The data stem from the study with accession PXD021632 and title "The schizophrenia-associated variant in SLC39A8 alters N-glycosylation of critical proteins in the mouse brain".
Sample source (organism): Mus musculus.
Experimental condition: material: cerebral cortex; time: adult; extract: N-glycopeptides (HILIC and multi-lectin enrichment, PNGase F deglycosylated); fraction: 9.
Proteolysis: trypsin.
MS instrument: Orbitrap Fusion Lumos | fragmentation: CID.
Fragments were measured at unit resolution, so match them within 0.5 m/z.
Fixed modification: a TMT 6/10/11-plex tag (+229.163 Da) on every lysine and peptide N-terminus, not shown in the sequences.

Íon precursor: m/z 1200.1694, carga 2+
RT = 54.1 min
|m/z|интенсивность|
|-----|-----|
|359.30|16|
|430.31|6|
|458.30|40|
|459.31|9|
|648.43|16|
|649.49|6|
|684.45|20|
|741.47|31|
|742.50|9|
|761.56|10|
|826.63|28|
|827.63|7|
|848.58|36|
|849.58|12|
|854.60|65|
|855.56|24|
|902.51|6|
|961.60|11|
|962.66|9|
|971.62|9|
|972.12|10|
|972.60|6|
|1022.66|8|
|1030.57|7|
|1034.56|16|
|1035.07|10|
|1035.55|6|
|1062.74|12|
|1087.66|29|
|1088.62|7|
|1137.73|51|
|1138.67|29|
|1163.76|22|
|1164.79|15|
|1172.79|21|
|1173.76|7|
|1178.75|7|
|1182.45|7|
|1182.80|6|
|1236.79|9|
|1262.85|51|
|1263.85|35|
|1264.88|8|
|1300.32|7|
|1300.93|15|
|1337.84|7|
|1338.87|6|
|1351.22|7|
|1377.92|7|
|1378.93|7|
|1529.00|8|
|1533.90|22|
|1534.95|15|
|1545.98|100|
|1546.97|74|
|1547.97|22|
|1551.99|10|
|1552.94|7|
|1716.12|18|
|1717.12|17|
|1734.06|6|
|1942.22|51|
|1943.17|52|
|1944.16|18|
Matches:
* EVPEGLPAN(+0.98)VTTLSLSANK [99%]
Modifications: deamidation on N9 | Theoretical neutral mass: 2398.3361 Da | Mass error: -4.9 ppm | Matched intensity: 79% | Cleavages seen: 13 of 18 | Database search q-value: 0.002 | Source protein: Immunoglobulin superfamily containing leucine-rich repeat protein 2 (Islr2, Q5RKR3) | Residues: 44-62 | Taxon: Mus musculus
Assigned peaks: y13 1545.98; y13 13C 1546.97; b6 854.60; y17 13C 1943.17; b9 1137.73; y10 1262.85; y17 1942.22; b2 458.30; y6 848.58; y10 13C 1263.85; b5 741.47; b9 13C 1138.67; a6 826.63; b6 13C 855.56; b13-H2O 1533.90; y9 1163.76; b4 684.45; y15 1716.12; y15 13C 1717.12; y4 648.43; b1 359.30; y9 13C 1164.79; y8 1062.74; y6 13C 849.58; y7 961.60; b13 1551.99; y5 761.56; b10 1236.79; y17(2+) 971.62; b2 13C 459.31; b5 13C 742.50; y13-NH3 1529.00; b8 1022.66; y11 1377.92; b11 1337.84; b13 13C 1552.94; y11 13C 1378.93; b11 13C 1338.87; b15-H2O 1734.06; a2 430.31; y4 13C 649.49